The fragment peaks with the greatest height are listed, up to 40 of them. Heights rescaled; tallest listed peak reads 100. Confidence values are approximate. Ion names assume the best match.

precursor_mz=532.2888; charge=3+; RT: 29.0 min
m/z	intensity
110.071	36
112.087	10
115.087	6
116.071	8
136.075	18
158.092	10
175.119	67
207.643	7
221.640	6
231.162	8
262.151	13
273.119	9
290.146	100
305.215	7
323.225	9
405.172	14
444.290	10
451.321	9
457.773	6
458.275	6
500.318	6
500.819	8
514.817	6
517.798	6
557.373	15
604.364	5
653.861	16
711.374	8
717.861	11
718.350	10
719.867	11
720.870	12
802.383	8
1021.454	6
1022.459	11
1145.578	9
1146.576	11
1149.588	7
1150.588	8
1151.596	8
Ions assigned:
* 175.119 = y1 +R
* 290.146 = y2 +D
* 405.172 = y3 +N(deam)
* 1021.454 = y8
* 231.162 = b1^2+ +(tmtpro)-R
* 457.773 = b5^2+
* 158.092 = y1-17
* 273.119 = y2-17
* 557.373 = b2-17
* 112.087 = imm. R-17
* 136.075 = imm. Y
* 305.215 = intact tag
* 458.275 = b5^2+ isotope
Candidate: (tmtpro)-RLPENLYN(deam)DR
Confidence: 0.99
Monoisotopic mass: 1593.8436 Da
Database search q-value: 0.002
Source protein: Cytochrome b-c1 complex subunit 7 (UQCRB, P14927)
Protein positions: 50-59
Taxon: Homo sapiens

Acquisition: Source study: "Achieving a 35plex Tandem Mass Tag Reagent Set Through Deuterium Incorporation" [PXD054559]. Sampled organism(s): Homo sapiens. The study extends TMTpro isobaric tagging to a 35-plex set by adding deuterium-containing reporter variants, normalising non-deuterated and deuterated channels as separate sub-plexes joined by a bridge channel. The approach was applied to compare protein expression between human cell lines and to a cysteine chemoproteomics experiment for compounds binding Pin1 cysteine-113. Experimental condition: material: cells. Proteins were subjected to digestion with trypsin. Fragmentation | HCD.